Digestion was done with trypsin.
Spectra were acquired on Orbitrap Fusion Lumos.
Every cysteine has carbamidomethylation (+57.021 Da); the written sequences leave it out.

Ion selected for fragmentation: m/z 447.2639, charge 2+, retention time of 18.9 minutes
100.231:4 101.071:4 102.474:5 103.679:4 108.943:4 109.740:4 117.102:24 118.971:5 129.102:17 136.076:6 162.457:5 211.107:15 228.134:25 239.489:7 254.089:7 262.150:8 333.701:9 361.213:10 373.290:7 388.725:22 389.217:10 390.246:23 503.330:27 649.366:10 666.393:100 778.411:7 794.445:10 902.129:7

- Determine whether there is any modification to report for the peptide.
  Negative.

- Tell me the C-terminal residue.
  That is arginine (R).

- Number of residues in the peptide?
  The peptide is 7 residues long.

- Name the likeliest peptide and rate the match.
  1. VQYIKSR, very strong

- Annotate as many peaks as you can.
  262.15 y2; 390.25 y3; 503.33 y4; 666.39 y5; 333.70 y5++; 794.45 y6; 228.13 b2; 649.37 y5-NH3; 388.73 y6-H2O++; 389.22 y6-NH3++; 211.11 b2-NH3; 101.07 Q immonium; 136.08 Y immonium